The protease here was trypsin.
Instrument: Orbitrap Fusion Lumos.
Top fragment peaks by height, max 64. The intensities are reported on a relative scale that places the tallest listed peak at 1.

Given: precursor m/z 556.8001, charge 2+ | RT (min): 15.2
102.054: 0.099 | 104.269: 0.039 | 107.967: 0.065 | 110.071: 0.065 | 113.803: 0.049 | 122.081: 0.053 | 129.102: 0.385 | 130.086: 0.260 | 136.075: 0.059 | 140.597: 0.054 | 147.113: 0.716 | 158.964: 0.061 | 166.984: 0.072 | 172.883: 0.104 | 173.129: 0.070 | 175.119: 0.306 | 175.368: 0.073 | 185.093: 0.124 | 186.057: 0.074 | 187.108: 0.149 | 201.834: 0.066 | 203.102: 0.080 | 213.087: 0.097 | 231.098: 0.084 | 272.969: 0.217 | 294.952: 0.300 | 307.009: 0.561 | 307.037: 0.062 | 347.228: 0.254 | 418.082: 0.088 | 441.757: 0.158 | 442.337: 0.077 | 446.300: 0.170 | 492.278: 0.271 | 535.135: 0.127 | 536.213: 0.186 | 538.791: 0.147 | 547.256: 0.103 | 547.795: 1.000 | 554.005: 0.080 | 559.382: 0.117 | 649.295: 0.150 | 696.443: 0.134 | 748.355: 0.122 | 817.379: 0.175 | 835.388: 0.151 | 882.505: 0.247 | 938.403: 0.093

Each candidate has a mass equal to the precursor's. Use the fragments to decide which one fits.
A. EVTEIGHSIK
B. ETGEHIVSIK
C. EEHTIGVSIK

ETGEHIVSIK, listed as B. In terms of matched b and y ions, the counts are 3 for A, 9 for B and 4 for C.

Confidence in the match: 0.99
Labelled peaks:
147.11: y(1)
347.23: y(3)
446.30: y(4)
559.38: y(5)
696.44: y(6)
882.51: y(8)
441.76: y(8) 2+
492.28: y(9) 2+
231.10: b(2)
129.10: y(1)-H2O
130.09: y(1)-NH3
213.09: b(2)-H2O
536.21: b(5)-H2O
649.30: b(6)-H2O
748.36: b(7)-H2O
835.39: b(8)-H2O
102.05: a(1)
203.10: a(2)
547.80: p-H2O 2+
187.11: internal VS
110.07: immonium H